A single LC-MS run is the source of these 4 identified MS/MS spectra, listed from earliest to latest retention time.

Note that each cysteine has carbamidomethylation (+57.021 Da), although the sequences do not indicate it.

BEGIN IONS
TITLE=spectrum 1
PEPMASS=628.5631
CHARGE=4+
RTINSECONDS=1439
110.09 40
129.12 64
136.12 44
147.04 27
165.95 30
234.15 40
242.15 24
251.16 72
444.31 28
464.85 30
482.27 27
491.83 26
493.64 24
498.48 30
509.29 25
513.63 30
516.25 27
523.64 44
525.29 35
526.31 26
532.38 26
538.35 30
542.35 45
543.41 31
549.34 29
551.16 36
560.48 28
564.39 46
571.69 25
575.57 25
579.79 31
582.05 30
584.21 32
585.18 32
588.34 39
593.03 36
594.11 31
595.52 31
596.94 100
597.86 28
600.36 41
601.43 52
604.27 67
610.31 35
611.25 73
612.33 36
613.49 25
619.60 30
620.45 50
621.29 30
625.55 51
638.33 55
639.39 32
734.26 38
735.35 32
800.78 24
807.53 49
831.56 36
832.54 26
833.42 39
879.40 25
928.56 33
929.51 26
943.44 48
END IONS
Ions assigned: 147.04 -> y1 +K, 234.15 -> y2 +S, 444.31 -> y4 +PL, 831.56 -> y8, 928.56 -> y9 +P, 582.05 -> y11^2+ +PH, 625.55 -> y17^3+, 251.16 -> b2 +LH, 509.29 -> b4 +EE, 638.33 -> b5 +E, 611.25 -> b10^2+, 129.12 -> y1-H2O, 110.09 -> imm. H
Matches:
- LHEEEPPQNM(+15.99)KPHPGSDKPLSK, probability 99%
Modifications: oxidation on M10 | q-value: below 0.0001 | Protein: Eukaryotic translation initiation factor 2A (Eif2a, Q8BJW6) | Neutral mass: 2510.223 Da

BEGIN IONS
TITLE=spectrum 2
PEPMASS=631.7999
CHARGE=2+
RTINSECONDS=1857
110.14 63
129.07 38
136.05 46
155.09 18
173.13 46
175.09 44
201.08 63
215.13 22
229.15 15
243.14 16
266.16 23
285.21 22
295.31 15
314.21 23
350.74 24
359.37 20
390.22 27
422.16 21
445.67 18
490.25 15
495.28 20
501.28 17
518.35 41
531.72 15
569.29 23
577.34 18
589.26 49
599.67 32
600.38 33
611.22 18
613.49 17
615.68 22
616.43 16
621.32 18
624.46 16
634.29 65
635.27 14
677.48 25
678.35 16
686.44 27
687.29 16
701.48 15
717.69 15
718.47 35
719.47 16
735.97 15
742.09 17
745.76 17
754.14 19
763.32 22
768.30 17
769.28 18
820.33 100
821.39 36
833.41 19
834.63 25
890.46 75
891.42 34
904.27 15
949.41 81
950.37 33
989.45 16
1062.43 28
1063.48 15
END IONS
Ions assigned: 175.09 -> y1 +R, 490.25 -> y6, 577.34 -> y7 +S, 634.29 -> y8 +G, 763.32 -> y9 +E, 820.33 -> y10 +G, 949.41 -> y11 +E, 1062.43 -> y12 +L, 531.72 -> y12^2+, 201.08 -> b2 +SL, 314.21 -> b3 +L, 686.44 -> b7, 215.13 -> y2-NH3, 611.22 -> b6-H2O, 173.13 -> a2, 635.27 -> y8 isotope, 687.29 -> b7 isotope, 821.39 -> y10 isotope, 950.37 -> y11 isotope, 1063.48 -> y12 isotope
Matches:
- SLLEGEGSSGGGGR, probability 90%
Modifications: none | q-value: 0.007 | Protein: Keratin, type I cytoskeletal 10 (KRT10, P13645) | Neutral mass: 1261.585 Da

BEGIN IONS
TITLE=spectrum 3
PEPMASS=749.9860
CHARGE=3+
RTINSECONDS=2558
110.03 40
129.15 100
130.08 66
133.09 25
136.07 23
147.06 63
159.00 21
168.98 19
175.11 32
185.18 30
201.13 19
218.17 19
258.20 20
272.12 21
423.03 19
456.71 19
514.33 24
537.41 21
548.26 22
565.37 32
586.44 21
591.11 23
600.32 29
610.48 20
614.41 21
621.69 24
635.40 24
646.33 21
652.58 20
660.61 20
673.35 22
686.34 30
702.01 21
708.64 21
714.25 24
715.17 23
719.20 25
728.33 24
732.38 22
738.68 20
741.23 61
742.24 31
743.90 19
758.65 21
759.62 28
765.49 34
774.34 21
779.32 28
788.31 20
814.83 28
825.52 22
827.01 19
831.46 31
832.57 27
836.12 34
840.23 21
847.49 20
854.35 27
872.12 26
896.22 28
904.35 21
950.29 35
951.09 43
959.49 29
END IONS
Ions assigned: 147.06 -> y1 +K, 218.17 -> y2 +A, 831.46 -> y15^2+, 872.12 -> b7, 959.49 -> b16^2+, 129.15 -> y1-H2O, 201.13 -> y2-NH3, 272.12 -> b2-H2O, 741.23 -> b6-H2O, 950.29 -> b16-H2O^2+, 673.35 -> y6 or b11^2+, 788.31 -> y7 or b13^2+, 110.03 -> imm. H, 742.24 -> b6-H2O isotope
Matches:
- ECCHGDLLECADDRADLAK, probability 85%
- something unlisted, probability 15%
Modifications: only the fixed ones | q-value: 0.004 | Neutral mass: 2246.936 Da

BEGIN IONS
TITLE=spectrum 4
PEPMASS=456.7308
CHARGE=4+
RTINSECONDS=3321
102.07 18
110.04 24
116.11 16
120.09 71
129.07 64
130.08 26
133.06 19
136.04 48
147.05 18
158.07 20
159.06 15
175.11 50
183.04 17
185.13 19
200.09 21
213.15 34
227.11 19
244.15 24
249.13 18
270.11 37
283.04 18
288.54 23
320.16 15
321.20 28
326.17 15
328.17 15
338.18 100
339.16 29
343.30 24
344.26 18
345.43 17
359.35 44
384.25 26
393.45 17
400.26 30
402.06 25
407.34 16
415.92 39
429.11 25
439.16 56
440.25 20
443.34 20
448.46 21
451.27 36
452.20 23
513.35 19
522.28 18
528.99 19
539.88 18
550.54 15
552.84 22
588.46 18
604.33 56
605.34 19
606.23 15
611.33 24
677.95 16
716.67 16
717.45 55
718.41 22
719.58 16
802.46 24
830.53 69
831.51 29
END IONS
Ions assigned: 175.11 -> y1 +R, 338.18 -> y2 +Y, 451.27 -> y3 +L, 611.33 -> y4 +C, 320.16 -> b2 +YR, 604.33 -> b4 +FH, 717.45 -> b5 +I, 359.35 -> b5^2+, 830.53 -> b6 +I, 415.92 -> b6^2+, 550.54 -> b9^2+ +PDG, 158.07 -> y1-NH3, 321.20 -> y2-NH3, 439.16 -> a3, 802.46 -> a6, 110.04 -> imm. H, 120.09 -> imm. F, 136.04 -> imm. Y, 605.34 -> b4 isotope, 718.41 -> b5 isotope, 831.51 -> b6 isotope
Matches:
- YRFHIIPDGNCLYR, probability 98%
Modifications: only the fixed ones | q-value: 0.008 | Protein: OTU domain-containing protein 1 (Otud1, Q9CUB6) | Neutral mass: 1822.894 Da

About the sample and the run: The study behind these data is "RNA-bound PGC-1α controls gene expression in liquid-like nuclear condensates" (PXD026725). Source organism: Mus musculus. Digestion protease: trypsin. Low-resolution MS/MS; allow 0.5 m/z on fragment masses.